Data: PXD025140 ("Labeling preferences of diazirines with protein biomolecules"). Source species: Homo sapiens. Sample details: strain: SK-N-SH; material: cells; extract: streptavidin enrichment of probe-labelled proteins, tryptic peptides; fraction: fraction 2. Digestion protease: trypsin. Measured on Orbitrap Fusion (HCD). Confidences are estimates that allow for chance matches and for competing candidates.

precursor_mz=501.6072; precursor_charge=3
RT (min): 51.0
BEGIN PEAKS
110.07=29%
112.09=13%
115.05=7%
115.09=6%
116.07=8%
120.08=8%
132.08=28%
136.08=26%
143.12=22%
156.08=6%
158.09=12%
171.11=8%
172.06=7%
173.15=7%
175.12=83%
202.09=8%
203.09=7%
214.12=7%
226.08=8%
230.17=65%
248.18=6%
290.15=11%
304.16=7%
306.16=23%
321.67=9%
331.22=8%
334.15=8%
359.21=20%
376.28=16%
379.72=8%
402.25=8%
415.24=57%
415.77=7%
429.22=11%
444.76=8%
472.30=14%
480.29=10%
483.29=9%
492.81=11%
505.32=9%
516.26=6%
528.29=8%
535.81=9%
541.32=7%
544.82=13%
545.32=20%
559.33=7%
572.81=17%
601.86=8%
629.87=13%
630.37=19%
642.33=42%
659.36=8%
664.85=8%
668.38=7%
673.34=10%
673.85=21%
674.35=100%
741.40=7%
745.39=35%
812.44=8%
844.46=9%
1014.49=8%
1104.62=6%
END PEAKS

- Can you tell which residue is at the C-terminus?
  Arginine, written R.

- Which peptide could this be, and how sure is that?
  (tmt)-ELSDAVNVRDR (99%)

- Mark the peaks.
  imm. R-NH3 112.09; internal AV-CO 143.12; y1-NH3 158.09; internal AV 171.11; y1 175.12; internal VN 214.12; cleaved tag 230.17; y2 290.15; y5-NH3²⁺ 321.67; a1 331.22; b1 359.21; y6²⁺ 379.72; y7²⁺ 415.24; y3-NH3 429.22; b2 472.30; y9²⁺ 516.26; y4-NH3 528.29; b3-H2O 541.32; y4 545.32; b3 559.33; y10²⁺ 572.81; y5-NH3 642.33; y5 659.36; b10²⁺ 664.85; b4 674.35; y6-NH3 741.40; b5 745.39; y7-NH3 812.44; b6 844.46; y9-NH3 1014.49